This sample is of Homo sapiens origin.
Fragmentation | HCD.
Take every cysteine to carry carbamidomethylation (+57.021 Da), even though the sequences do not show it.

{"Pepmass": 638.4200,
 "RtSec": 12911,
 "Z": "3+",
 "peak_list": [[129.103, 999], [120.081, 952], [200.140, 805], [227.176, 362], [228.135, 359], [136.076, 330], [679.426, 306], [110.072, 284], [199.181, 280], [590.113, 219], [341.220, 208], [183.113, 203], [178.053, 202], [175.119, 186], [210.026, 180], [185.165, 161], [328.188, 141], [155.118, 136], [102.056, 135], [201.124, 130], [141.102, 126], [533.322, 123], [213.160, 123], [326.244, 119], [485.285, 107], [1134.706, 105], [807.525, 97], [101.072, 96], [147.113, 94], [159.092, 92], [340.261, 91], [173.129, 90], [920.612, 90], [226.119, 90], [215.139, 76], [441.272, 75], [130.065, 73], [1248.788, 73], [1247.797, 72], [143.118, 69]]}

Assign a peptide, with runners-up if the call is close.
1) NLILIVLDVLKPLGHKK [high, 90%]

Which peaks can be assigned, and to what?
110.07 → immonium H
129.10 → y1-H2O
147.11 → y1
200.14 → a2
228.14 → b2
326.24 → int LIV
328.19 → int VLD
340.26 → int LIL
341.22 → b3
441.27 → int IVLD
533.32 → int PLGHK
679.43 → y6
807.53 → y7
920.61 → y8
1134.71 → y10
1247.80 → y11

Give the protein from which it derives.
Developmentally-regulated GTP-binding protein 1 (DRG1, Q9Y295), residues 143 to 159.

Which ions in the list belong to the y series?
y1, y6, y7, y8, y10 and y11.